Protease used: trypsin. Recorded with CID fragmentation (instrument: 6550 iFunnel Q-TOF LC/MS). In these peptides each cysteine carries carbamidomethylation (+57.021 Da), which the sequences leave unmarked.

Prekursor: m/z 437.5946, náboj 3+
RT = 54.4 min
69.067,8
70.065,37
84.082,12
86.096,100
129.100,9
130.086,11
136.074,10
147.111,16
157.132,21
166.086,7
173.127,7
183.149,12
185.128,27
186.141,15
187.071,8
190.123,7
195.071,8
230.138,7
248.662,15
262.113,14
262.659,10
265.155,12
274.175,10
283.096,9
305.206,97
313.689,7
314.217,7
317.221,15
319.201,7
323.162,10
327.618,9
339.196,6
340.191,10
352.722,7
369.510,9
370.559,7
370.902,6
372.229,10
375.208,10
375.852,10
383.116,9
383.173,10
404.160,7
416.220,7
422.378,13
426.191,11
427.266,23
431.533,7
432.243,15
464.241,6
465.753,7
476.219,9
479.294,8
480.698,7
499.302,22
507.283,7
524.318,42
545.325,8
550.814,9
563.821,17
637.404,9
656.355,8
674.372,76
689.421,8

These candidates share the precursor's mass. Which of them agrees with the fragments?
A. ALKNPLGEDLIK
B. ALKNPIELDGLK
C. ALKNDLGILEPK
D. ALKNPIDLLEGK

ALKNPIELDGLK, labeled B. Matched b and y ions: 9 for A, 12 for B, 4 for C and 9 for D.

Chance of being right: 99%
Ions assigned: y1 at 147.111 | y3 at 317.221 | y4 at 432.243 | y5 at 545.325 | y6 at 674.372 | y10²⁺ at 563.821 | b2 at 185.128 | b4 at 427.266 | b5 at 524.318 | b5²⁺ at 262.659 | b6 at 637.404 | b6²⁺ at 319.201 | y1-H2O at 129.100 | y1-NH3 at 130.086 | y6-H2O at 656.355 | b5-NH3 at 507.283 | b7-NH3²⁺ at 375.208 | a2 at 157.132 | P immonium at 70.065 | L/I immonium at 86.096